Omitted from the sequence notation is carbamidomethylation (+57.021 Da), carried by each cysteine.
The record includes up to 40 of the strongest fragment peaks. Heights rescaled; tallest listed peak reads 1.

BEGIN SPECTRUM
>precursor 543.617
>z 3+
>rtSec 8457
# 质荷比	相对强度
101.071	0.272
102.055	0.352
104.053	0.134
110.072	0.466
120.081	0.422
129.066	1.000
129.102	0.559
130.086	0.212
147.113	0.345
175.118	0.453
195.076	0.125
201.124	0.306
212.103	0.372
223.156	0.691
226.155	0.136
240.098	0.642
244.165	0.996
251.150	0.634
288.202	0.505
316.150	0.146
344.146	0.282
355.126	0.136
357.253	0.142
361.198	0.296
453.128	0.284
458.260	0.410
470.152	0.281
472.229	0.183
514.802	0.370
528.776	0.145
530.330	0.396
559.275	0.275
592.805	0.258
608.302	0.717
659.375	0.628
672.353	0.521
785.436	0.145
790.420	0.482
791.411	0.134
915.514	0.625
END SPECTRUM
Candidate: EQDDLLSDLKDIPK [0.90]
Modified residues: none
Molecular formula: C70H117N17O27
Calculated monoisotopic mass: 1627.8305 Da
Share of listed intensity explained: 38%
Bond coverage: 5 of 13
Neutral mass: 1627.829 Da
Order taken from the database: E1-L5, S7-D11
Peak assignments:
- 101.071: imm. Q
- 102.055: a1
- 129.102: y1-H2O
- 130.086: y1-NH3
- 147.113: y1
- 226.155: y2-H2O
- 240.098: b2-H2O
- 244.165: y2
- 316.150: internal-LSD
- 344.146: internal-DDL
- 355.126: b3-H2O
- 357.253: y3
- 458.260: y8^2+
- 470.152: b4-H2O
- 514.802: y9^2+
- 915.514: y8

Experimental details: Enzyme used for proteolysis: trypsin. Source instrument: Q Exactive.